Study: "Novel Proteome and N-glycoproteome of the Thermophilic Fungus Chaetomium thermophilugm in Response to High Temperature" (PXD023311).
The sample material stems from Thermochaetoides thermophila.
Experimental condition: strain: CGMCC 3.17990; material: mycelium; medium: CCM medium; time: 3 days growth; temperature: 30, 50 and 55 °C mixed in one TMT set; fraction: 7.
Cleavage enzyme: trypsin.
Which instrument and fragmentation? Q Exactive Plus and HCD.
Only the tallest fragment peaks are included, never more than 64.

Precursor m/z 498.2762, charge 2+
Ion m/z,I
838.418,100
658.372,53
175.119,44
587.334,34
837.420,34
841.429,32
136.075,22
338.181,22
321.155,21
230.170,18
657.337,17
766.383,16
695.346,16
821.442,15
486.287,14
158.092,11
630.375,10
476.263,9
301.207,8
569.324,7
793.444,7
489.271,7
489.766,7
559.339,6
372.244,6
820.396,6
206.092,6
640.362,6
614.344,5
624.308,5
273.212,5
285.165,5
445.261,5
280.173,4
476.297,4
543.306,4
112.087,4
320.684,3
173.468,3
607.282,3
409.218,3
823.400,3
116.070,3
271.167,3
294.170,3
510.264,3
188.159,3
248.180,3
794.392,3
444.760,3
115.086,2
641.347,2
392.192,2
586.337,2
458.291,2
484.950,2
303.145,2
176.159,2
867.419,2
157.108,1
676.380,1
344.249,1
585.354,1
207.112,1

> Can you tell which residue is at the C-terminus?
Arginine (R)

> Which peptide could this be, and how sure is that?
[TMT6plex]-AANTAYR (99%)

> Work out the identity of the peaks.
175.119  y1 +R
338.181  y2 +Y
409.218  y3 +A
510.264  y4 +T
624.308  y5 +N
695.346  y6 +A
301.207  b1 +[TMT6plex]-A
372.244  b2 +A
486.287  b3 +N
587.334  b4 +T
658.372  b5 +A
157.108  y1-H2O
158.092  y1-NH3
321.155  y2-NH3
392.192  y3-NH3
607.282  y5-NH3
569.324  b4-H2O
640.362  b5-H2O
641.347  b5-NH3
273.212  a1
344.249  a2
458.291  a3
559.339  a4
630.375  a5
489.271  prec-H2O++
489.766  prec-NH3++
112.087  imm(R-NH3)
136.075  imm(Y)
230.170  cleaved tag